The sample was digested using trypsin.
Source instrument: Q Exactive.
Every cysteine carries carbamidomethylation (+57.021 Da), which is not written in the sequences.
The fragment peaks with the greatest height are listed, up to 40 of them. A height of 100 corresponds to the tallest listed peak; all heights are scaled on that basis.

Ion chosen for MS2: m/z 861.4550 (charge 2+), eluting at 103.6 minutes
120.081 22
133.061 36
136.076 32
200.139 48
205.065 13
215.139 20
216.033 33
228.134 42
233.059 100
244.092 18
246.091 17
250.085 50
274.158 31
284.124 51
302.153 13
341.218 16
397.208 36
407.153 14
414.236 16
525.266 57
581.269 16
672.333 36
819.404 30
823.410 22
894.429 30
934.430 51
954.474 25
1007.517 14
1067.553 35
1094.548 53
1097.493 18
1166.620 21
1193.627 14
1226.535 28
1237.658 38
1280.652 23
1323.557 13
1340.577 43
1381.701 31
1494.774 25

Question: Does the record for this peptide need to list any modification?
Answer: The answer is no.

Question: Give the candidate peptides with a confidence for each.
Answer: NILTSVSIALEGEGYR
Certainty: firm, 99%

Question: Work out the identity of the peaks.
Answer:
1094.548  y10
200.139  a2
228.134  b2
136.076  immonium Y
1381.701  y13
894.429  y8
1494.774  y14
1280.652  y12
244.092  internal-GEG
581.269  y5
341.218  b3
1193.627  y11
1007.517  y9

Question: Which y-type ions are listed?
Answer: y5, y8, y9, y10, y11, y12, y13 and y14.

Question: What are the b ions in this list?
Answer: b2 and b3.